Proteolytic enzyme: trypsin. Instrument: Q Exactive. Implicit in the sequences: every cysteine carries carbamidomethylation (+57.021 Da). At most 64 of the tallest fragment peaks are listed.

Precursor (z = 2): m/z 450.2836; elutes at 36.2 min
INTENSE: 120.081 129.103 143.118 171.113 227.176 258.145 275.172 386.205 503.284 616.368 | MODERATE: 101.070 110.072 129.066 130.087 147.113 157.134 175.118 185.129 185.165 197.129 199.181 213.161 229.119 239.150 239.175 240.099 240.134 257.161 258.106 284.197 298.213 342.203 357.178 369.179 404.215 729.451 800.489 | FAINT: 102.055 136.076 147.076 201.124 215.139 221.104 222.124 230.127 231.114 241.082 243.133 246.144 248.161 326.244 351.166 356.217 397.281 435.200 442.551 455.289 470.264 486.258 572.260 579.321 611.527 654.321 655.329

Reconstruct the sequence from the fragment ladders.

The precursor at m/z 450.2836 with charge 2+ has a neutral mass of 898.553 Da.

y fragments, read from the C-terminus, starting with one water and one proton (19.018):
y1 147.113: +128.095 = K
y2 275.172: +128.059 = Q
y3 404.215: +129.043 = E
y4 503.284: +99.069 = V
y5 616.368: +113.084 = L/I
y6 729.451: +113.083 = L/I
y7 800.489: +71.038 = A
End of the y ladder to MH+: 99.07 = V

b ladder from the N-terminus, baseline proton = 1.007:
b2 171.113: +170.106 = tentatively A + V, or G + L/I, order unknown
b3 284.197: +113.084 = L/I
b4 397.281: +113.084 = L/I

The assignment is VALLVEQK, and calculation gives its mass as 898.549 Da. These steps cannot tell L from I.

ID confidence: secure
Peak identities:
mz,ion
143.12,a2
171.11,b2
386.21,y3-H2O
503.28,y4
258.15,y2-NH3
616.37,y5
129.10,y1-H2O
275.17,y2
227.18,int LL
199.18,int LL-CO
257.16,y2-H2O
729.45,y6
147.11,y1
800.49,y7
298.21,int ALL
130.09,y1-NH3
404.22,y3
229.12,int VE
157.13,int AL-CO
185.17,int LV-CO
185.13,int AL
213.16,int LV
284.20,b3
101.07,Imm-Q
342.20,int LVE
357.18,int VEQ
326.24,int LLV
201.12,int VE-CO
397.28,b4
102.06,Imm-E
486.26,y4-NH3
470.26,int LVEQ
455.29,int LLVE